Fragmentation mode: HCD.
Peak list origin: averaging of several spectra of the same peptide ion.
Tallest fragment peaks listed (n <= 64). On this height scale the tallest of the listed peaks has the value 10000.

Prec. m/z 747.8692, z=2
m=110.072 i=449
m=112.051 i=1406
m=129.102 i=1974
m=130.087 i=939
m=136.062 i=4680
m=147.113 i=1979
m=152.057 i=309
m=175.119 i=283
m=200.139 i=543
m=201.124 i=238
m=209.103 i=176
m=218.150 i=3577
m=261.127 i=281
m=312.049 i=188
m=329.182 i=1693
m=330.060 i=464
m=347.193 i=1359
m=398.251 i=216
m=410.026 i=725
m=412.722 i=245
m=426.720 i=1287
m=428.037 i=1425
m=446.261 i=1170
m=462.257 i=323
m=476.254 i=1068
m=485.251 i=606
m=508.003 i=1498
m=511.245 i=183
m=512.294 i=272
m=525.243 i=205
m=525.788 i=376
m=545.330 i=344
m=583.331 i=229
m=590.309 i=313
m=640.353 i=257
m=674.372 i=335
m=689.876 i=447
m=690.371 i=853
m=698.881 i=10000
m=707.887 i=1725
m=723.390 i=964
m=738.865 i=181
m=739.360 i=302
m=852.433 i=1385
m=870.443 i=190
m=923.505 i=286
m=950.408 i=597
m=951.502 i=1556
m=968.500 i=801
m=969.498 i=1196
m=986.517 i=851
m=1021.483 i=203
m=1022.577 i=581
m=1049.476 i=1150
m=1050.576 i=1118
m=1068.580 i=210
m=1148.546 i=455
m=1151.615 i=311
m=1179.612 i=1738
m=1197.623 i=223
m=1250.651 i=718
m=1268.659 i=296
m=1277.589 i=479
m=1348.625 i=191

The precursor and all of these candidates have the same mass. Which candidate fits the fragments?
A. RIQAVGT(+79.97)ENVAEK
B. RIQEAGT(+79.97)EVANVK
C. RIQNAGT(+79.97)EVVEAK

Answer: C (RIQNAGT(+79.97)EVVEAK).

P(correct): 99%
Matched peaks: y1-H2O 129.102; y1-NH3 130.087; y1 147.113; y2-H2O 200.139; y2-NH3 201.124; y2 218.150; y3-H2O 329.182; y3 347.193; b3 398.251; b8-H3PO4²⁺ 426.720; y4 446.261; b9-H3PO4²⁺ 476.254; b4 512.294; b9²⁺ 525.243; b10-H3PO4²⁺ 525.788; y5 545.330; b5 583.331; b11-H3PO4²⁺ 590.309; b6 640.353; y6 674.372; precursor-H3PO4²⁺ 698.881; b7-H3PO4 723.390; precursor-H2O²⁺ 738.865; precursor-NH3²⁺ 739.360; b8-H3PO4 852.433; b8 950.408; b9-H3PO4 951.502; a9 1021.483; b9 1049.476; b10-H3PO4 1050.576; b10 1148.546; b11-H3PO4 1179.612; b12-H3PO4 1250.651; b11 1277.589; b12 1348.625